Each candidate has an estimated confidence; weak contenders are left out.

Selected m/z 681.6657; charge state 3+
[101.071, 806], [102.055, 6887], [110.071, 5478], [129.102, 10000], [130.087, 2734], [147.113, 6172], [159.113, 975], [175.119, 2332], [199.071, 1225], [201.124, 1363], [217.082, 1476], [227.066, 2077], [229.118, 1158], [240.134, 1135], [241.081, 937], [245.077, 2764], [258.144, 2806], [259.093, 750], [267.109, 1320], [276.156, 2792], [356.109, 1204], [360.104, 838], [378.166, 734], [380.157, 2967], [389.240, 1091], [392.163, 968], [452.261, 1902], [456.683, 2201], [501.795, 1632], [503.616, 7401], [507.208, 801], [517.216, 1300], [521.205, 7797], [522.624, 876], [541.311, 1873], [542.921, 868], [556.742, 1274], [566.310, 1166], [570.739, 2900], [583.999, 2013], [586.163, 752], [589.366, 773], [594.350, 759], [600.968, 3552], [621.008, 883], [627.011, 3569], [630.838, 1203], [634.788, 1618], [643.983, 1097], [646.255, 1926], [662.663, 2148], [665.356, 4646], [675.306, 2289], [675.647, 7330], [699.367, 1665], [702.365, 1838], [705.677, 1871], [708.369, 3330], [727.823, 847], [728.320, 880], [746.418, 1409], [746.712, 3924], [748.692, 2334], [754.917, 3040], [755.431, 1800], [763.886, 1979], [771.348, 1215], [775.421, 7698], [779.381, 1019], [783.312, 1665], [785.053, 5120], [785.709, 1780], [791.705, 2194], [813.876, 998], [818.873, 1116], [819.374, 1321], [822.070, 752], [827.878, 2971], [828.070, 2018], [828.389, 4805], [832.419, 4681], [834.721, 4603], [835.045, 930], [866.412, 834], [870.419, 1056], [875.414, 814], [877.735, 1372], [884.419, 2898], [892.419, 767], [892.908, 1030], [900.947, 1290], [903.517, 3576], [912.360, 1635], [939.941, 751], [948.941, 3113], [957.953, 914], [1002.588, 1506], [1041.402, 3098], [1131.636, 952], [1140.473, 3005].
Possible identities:
- [Acetyl]-AEHHEHEEVKGESLLEK, almost certain
Molecular formula: C87H135N25O32 | Calculated monoisotopic mass: 2041.9705 Da | Explained intensity: 55% | Cleavages seen: 14 of 16 | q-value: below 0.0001 | Observed mass: 2041.975 Da | Order taken from the database: G11-E12, S13-L14
Marked peaks: 102.06 -> Imm-E | 110.07 -> Imm-H | 129.10 -> y1-H2O | 130.09 -> y1-NH3 | 147.11 -> y1 | 199.07 -> ES-H2O internal | 201.12 -> SL internal | 217.08 -> ES internal | 229.12 -> EV internal | 241.08 -> EE-H2O internal | 258.14 -> y2-H2O | 259.09 -> EE internal | 267.11 -> EH internal | 276.16 -> y2 | 380.16 -> b3 | 389.24 -> y3 | 392.16 -> b6^2 | 452.26 -> y8^2 | 456.68 -> b7^2 | 501.80 -> y9^2 | 517.22 -> b4 | 521.21 -> b8^2 | 570.74 -> b9^2 | 600.97 -> y15^3 | 630.84 -> y11^2 | 634.79 -> b10^2 | 643.98 -> y16^3 | 646.26 -> b5 | 699.37 -> y12^2 | 727.82 -> b12^2 | 728.32 -> b12^2 iso1 | 763.89 -> y13^2 | 775.42 -> y7 | 783.31 -> b6 | 818.87 -> b14-H2O^2 | 819.37 -> b14-H2O^2 iso1 | 827.88 -> b14^2 | 832.42 -> y14^2 | 875.41 -> b15-H2O^2 | 884.42 -> b15^2 | 900.95 -> y15^2 | 903.52 -> y8 | 912.36 -> b7 | 939.94 -> b16-H2O^2 | 948.94 -> b16^2 | 1002.59 -> y9 | 1041.40 -> b8 | 1131.64 -> y10 | 1140.47 -> b9

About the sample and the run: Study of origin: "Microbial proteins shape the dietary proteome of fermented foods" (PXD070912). Metaproteomic survey of 17 fermented foods, each analysed in triplicate, to measure how much microbial protein contributes to the food proteome. This subset holds three tempeh runs. Sample details: material: tempeh; extract: SDS lysate, S-Trap tryptic peptides. For digestion, trypsin was used. These are HCD spectra acquired on Orbitrap Exploris 480.